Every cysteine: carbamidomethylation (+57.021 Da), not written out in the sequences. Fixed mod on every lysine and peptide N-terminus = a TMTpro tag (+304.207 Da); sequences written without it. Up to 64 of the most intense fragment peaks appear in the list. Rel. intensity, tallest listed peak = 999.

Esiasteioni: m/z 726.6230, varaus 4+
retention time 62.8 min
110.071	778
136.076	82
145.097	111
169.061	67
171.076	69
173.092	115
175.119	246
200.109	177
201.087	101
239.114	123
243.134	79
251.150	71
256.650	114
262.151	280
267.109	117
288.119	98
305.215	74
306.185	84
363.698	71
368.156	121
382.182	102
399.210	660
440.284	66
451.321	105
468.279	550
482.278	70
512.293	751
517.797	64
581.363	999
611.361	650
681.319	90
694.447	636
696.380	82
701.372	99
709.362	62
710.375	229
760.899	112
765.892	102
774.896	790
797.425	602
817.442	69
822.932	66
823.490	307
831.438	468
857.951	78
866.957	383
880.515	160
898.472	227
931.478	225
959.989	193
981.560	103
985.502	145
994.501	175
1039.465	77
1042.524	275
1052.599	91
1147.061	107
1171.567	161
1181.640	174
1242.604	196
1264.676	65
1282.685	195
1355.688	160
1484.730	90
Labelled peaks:
* 581.36 = b2
* 774.90 = b11++
* 110.07 = Imm-H
* 512.29 = y4
* 399.21 = y3
* 611.36 = y5
* 694.45 = b3
* 797.43 = y7
* 468.28 = b1
* 831.44 = b12++
* 866.96 = b13++
* 823.49 = b4
* 262.15 = y2
* 1042.52 = y10
* 175.12 = y1
* 710.38 = b10++
* 898.47 = y8
* 931.48 = b14++
* 1242.60 = y12
* 1282.69 = b9
* 959.99 = b15++
* 200.11 = y3++
* 994.50 = b16-H2O++
* 1181.64 = b8
* 1171.57 = y11
* 880.52 = b5
* 1355.69 = y13
* 985.50 = y9
* 239.11 = int(TH)
* 368.16 = int(ETH)
* 267.11 = int(HE)
* 173.09 = int(TA)
* 256.65 = y4++
* 145.10 = int(TA-CO)
* 1147.06 = b19++
* 981.56 = b6
* 765.89 = b11-H2O++
* 382.18 = y3-NH3
* 201.09 = int(AE)
* 701.37 = b10-H2O++
* 288.12 = int(EGT)
* 1052.60 = b7
* 1484.73 = y14
* 306.19 = y5++
* 136.08 = Imm-Y
* 243.13 = int(LE)
* 857.95 = b13-H2O++
* 305.22 = tag ion
* 251.15 = int(LH)
* 363.70 = y6++
* 440.28 = a1
* 1264.68 = b9-H2O
* 709.36 = y6-NH3
Suggested sequence: YLLEGTAETHELAEGSTADVLHSR
Estimated confidence: near certain
PTMs: only the fixed ones | Formula: C119[13C]7H200N32[15N]2O44 | Monoisotopic mass: 2902.4633 Da | Mass error: -0.1 ppm | Intensity explained: 94% | Cleavages seen: 23 of 23 | Taxon: Homo sapiens | Order not shown by the fragments: none

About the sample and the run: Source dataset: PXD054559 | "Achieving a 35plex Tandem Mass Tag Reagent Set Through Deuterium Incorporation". Organism of origin: Homo sapiens. Sample details: material: cells. enzyme=trypsin. Fragmentation used: HCD.